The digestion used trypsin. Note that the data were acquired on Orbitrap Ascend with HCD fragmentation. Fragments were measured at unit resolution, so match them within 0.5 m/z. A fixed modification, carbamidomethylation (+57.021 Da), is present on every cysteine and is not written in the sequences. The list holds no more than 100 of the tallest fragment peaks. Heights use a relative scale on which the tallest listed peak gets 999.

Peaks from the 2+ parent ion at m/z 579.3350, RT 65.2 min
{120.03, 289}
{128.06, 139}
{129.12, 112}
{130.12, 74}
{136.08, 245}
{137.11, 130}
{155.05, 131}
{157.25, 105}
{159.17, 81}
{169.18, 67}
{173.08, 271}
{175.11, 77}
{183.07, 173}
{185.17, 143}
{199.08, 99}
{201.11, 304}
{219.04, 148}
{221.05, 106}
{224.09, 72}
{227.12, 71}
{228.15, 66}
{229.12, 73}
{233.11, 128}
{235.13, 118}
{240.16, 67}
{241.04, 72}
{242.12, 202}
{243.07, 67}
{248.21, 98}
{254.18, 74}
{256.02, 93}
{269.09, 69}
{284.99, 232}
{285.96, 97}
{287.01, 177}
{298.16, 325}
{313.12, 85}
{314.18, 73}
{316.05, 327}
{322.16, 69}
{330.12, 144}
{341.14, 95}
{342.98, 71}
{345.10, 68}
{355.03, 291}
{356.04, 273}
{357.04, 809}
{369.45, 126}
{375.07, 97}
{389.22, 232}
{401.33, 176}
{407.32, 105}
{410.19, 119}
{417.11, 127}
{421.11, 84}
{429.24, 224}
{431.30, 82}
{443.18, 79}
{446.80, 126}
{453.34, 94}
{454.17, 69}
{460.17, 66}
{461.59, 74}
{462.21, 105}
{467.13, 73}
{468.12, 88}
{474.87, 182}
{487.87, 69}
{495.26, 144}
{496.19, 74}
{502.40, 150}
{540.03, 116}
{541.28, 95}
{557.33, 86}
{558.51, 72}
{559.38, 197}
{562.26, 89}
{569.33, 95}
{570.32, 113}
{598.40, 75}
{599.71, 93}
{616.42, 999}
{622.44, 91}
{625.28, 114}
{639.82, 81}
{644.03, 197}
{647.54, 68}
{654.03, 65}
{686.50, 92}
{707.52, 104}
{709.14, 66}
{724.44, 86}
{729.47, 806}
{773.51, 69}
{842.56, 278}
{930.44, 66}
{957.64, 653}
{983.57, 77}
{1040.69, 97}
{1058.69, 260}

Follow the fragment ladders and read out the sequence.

Given a precursor m/z of 579.3350 and a charge of 2+, the neutral mass equals 1156.655 Da.

The y series goes from the C-terminus, and its starting value is water plus a proton (19.018):
y(n) 155.05: +136.03 = unidentified residues
y(n) 242.12: +87.07 = S
y(n) 389.22: +147.10 = F
y(n) 502.40: +113.18 = L/I
y(n) 559.38: +56.98 = G
y(n) 616.42: +57.04 = G
y(n) 729.47: +113.05 = L/I
y(n) 842.56: +113.09 = L/I
y(n) 957.64: +115.08 = D
y(n) 1058.69: +101.05 = T
End of the y ladder to MH+: 98.97 = V

Stepping through the b ions from the N-terminus, beginning from a proton (1.007):
b2 201.11: +200.10 = a gap that may be A + E, or L/I + S, or T + V (this step gives no order)
b3 316.05: +114.94 = D
b4 429.24: +113.19 = L/I

Together the steps give VTDLLGGLFS<136.03>, with each open stretch written as its mass. Leu and Ile weigh the same, so both are written L.

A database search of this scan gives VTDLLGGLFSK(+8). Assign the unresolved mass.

K(+8) weighs 136.109, for the gap of 136.03.
Whole peptide: calculated 1156.658 Da, measured 1156.655.

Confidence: 99%
Ion assignments: {"616.42": "y6", "729.47": "y7", "957.64": "y9", "316.05": "b3", "298.16": "b3-H2O", "201.11": "b2", "120.03": "F immonium", "842.56": "y8", "173.08": "a2", "1058.69": "y10", "389.22": "y3", "429.24": "b4", "242.12": "y2", "559.38": "y5", "401.33": "a4", "183.07": "b2-H2O", "502.40": "y4", "155.05": "y1", "570.32": "precursor-H2O++", "598.40": "y6-H2O", "224.09": "y2-H2O"}